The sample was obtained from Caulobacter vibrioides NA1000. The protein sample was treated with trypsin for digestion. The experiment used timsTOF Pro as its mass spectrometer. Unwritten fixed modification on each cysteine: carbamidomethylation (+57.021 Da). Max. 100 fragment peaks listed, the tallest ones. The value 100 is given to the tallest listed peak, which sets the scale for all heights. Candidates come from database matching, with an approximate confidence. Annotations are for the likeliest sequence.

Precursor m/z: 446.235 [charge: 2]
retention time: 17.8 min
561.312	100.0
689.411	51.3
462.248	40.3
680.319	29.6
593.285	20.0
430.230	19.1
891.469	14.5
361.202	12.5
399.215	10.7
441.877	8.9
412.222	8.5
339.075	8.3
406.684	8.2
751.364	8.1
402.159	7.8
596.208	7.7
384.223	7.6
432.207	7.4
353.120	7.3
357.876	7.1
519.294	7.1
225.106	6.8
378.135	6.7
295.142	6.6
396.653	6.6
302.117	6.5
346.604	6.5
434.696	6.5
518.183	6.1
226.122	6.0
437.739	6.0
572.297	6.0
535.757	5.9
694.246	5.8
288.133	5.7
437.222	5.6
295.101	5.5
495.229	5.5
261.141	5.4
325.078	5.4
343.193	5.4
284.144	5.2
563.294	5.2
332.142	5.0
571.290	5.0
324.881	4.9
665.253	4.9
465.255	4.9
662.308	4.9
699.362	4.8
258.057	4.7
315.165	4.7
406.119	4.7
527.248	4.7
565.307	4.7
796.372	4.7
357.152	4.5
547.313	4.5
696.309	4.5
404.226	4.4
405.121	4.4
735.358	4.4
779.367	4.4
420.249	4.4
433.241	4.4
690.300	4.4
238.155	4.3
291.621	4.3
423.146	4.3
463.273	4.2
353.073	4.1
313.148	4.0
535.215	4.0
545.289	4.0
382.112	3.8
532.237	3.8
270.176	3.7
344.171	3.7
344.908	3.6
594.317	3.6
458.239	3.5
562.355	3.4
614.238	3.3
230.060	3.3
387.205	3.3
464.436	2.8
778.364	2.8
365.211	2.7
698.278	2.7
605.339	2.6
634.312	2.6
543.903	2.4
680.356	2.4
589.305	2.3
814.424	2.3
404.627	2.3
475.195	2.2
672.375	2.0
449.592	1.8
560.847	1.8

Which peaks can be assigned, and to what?
313.148 (b(3)-H2O), 344.171 (y(2)-NH3), 361.202 (y(2)), 387.205 (internal VTW), 412.222 (b(4)-H2O), 430.230 (b(4)), 462.248 (y(3)), 561.312 (y(4)), 672.375 (y(5)-NH3), 689.411 (y(5)), 891.469 (precursor)

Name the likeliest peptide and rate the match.
SDKVTWR (very likely, 95%)

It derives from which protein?
Vitamin B12 receptor (CCNA_01826, A0A0H3C7I0), residues 199 to 205.

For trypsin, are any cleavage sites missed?
Number missed: 1, directly after K3.